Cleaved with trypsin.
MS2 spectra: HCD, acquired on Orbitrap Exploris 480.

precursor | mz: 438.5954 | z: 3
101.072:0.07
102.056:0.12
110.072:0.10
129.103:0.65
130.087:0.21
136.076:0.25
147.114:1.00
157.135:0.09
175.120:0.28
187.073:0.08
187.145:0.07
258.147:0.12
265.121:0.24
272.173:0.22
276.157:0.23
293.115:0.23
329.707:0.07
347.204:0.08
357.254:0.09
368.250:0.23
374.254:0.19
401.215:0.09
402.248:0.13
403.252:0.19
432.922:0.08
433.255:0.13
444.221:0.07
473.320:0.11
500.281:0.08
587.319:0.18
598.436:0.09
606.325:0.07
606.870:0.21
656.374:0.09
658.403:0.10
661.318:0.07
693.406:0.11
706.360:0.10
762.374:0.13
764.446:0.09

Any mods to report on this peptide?
No modification to report.

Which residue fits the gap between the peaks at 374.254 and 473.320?
The residue matching the gap of 99.066 is valine (V), residue mass 99.068.

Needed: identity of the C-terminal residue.
Residue: arginine (R).

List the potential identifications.
TGERLVGQVAKR
Certainty: 0.99

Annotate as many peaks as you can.
- 175.120: y1
- 606.870: y11(2+)
- 374.254: y3
- 433.255: prec-NH3(3+) 13C
- 102.056: imm. E
- 473.320: y4
- 658.403: y6
- 656.374: b6
- 432.922: prec-NH3(3+)
- 329.707: y6(2+)
- 444.221: b4
- 101.072: imm. Q